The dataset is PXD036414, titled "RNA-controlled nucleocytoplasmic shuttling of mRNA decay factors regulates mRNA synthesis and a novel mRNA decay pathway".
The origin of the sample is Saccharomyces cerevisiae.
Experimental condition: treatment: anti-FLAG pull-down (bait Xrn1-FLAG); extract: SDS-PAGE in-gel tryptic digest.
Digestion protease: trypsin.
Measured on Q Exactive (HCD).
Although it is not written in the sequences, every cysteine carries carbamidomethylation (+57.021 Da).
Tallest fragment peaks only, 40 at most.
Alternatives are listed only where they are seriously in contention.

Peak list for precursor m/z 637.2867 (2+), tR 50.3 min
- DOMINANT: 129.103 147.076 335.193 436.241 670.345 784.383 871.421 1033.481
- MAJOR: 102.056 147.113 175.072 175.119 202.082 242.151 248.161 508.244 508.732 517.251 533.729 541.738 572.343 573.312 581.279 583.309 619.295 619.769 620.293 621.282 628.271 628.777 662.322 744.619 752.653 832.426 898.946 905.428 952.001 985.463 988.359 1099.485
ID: SSNNSNSFTSTK
Confidence in the match: 0.99
Next best: none found
Chemical formula: C50H80N16O23 | Theoretical neutral mass: 1272.5582 Da | Error: +0.5 ppm | Cleavages seen: 10 of 11 | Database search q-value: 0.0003 | From protein: RNA polymerase II degradation factor 1 (DEF1, P35732) | Organism: Saccharomyces cerevisiae | Measured neutral mass: 1272.559 Da | Order not shown by the fragments: none
Explained peaks: 129.10 = y1-H2O, 147.08 = a2, 147.11 = y1, 175.07 = b2, 202.08 = internal SN, 248.16 = y2, 335.19 = y3, 436.24 = y4, 541.74 = y10-NH3²⁺, 583.31 = y5, 628.78 = precursor-NH3²⁺, 670.35 = y6, 784.38 = y7, 871.42 = y8, 985.46 = y9